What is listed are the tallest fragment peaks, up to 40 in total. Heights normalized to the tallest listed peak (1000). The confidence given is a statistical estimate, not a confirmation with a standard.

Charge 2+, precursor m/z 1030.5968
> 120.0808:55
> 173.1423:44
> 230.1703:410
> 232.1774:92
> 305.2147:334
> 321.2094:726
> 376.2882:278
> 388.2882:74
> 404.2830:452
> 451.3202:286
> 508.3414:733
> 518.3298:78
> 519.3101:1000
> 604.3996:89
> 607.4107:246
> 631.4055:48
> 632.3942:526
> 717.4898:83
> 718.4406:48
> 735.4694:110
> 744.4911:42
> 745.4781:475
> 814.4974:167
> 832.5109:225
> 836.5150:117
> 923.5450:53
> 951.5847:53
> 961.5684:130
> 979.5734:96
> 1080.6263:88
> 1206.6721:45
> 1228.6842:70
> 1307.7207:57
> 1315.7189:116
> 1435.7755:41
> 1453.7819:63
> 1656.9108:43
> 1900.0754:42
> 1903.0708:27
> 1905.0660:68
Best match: (+304.21)-VN(+0.98)LLSFTGSTQVGK(+304.21) (confident, 99%)
PTMs: a TMTpro tag on the N-terminus, deamidation on N2 and a TMTpro tag on K14
Mass error: -1.0 ppm
Matched intensity: 78%
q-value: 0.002
Protein: Alpha-aminoadipic semialdehyde dehydrogenase (ALDH7A1, P49419)
Order not shown by the fragments: none
What each peak is:
- 120.0808: imm F
- 305.2147: whole tag
- 376.2882: a1
- 404.2830: b1
- 451.3202: y1
- 508.3414: y2
- 519.3101: b2
- 604.3996: a3
- 607.4107: y3
- 632.3942: b3
- 718.4406: y4-NH3
- 735.4694: y4
- 745.4781: b4
- 814.4974: b5-H2O
- 832.5109: b5
- 836.5150: y5
- 923.5450: y6
- 951.5847: a6
- 961.5684: b6-H2O
- 979.5734: b6
- 1080.6263: b7
- 1206.6721: b9-H2O
- 1228.6842: y9
- 1307.7207: b10-H2O
- 1315.7189: y10
- 1435.7755: b11-H2O
- 1453.7819: b11
- 1656.9108: y13

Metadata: The sample analysed here came from Homo sapiens. Secretome or cell samples prepared by SP3 with trypsin/LysC digestion, TMT or TMTpro labelling, and high-pH reversed-phase fractionation. Nano-LC C18 (50 cm) separation, data-dependent HCD on Q Exactive or Orbitrap Fusion Lumos. Sample details: strain: HepaRG. The proteins were cleaved with trypsin.